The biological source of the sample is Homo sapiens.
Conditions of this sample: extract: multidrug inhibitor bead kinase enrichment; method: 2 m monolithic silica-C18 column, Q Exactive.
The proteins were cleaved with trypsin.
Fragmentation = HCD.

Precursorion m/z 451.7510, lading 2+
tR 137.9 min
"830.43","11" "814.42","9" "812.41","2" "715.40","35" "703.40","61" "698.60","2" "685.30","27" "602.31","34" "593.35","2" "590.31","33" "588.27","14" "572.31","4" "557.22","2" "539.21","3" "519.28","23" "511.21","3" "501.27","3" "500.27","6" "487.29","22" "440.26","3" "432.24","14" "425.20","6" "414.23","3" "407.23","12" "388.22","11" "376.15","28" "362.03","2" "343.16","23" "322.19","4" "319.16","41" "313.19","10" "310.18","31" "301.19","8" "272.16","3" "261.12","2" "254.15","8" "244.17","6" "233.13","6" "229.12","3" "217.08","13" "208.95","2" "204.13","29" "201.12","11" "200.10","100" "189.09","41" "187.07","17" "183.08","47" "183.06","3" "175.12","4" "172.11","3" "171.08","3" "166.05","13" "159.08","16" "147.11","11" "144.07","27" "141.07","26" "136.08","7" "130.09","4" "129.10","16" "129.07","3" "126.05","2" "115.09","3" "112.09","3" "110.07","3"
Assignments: 200.10 = b2, 703.40 = y7, 183.08 = b2-17, 319.16 = y3, 590.31 = y6, 204.13 = y2, 141.07 = internal AS-18, 519.28 = y5, 129.10 = y1-18, 159.08 = internal AS, 432.24 = y4, 407.23 = y8-18(2+), 201.12 = internal SL, 147.11 = y1, 313.19 = b3, 814.42 = y8-17, 254.15 = internal LAS-18, 130.09 = y1-17, 572.31 = y6-18, 501.27 = y5-18, 172.11 = a2, 272.16 = internal LAS, 414.23 = y4-18, 229.12 = internal LN[Deamidated]
Best match: AQLASLN[Deamidated]GK - almost certain
Mods: deamidation on N7
Formula: C38H67N11O14
Precursor error: +0.6 ppm
Cleavages seen: 7 of 8
Protein: Deoxycytidine kinase (DCK, P27707)
Organism: Homo sapiens
Observed mass: 901.487 Da